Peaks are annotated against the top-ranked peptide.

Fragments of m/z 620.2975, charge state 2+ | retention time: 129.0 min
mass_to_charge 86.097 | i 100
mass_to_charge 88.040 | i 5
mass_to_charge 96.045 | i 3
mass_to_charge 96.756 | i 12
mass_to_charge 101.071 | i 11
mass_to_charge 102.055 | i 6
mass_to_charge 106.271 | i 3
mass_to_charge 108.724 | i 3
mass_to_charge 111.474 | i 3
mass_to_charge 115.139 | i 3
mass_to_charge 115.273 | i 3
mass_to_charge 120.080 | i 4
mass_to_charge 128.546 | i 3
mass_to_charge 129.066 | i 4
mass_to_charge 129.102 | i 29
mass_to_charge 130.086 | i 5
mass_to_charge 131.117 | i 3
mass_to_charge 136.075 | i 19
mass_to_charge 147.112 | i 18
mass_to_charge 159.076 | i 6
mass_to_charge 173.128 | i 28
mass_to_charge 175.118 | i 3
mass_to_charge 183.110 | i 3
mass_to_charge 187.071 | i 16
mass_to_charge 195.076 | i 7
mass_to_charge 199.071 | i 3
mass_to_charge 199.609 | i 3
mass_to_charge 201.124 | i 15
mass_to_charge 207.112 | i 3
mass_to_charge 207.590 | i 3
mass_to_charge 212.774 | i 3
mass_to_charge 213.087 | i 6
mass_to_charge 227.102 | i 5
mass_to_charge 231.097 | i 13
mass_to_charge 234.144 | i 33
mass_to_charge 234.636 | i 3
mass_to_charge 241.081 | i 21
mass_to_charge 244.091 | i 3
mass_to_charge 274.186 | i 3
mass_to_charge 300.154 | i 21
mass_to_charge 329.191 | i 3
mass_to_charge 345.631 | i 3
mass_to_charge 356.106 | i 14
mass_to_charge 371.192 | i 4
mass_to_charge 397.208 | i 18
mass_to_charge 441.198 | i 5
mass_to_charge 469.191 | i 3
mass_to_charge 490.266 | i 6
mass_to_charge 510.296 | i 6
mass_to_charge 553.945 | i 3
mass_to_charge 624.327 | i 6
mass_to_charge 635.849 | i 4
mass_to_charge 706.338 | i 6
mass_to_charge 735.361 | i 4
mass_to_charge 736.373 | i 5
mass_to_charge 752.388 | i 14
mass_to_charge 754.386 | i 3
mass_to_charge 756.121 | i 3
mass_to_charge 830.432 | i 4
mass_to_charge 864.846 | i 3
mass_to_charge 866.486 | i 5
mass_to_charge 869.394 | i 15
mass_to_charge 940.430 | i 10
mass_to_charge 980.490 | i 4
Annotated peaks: {"immonium L/I": 86.10, "a1": 88.04, "immonium E": 102.06, "immonium Y": 136.08, "a2": 159.08, "y1": 175.12, "b2": 187.07, "y2": 274.19, "b3": 300.15, "b4": 371.19, "y4": 490.27, "y6": 706.34, "y7": 869.39, "y8": 940.43}
Peptide call: DALAYTDSEVR
Confidence: probable
Other candidates: EEDLQNLYSK selected as M+1 - outside chance
More than one sequence is compatible with the scan.
PTMs: none; Chemical formula: C52H82N14O21; Precursor error: +2.1 ppm; Bonds covered: 7 of 10; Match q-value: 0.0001; Source protein: Tubulin-specific chaperone D (TRIADDRAFT_21306, B3RN09); Residues: 650-660; Neutral mass: 1238.580 Da; Residues whose order the peaks leave open: D1-A2, T6-D7, S8-E9

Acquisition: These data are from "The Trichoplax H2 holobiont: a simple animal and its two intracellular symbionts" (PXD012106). organism=Trichoplax sp. H2. Metaproteomics of whole Trichoplax H2 animals hosting two intracellular bacterial symbionts. Pooled samples of 10 or 30 individuals were analysed to characterise symbiont physiology. No experimental contrast between conditions is designed. The sample: material: whole animals. The sample was digested using trypsin. Tandem mass spectra were obtained on Q Exactive by means of HCD fragmentation.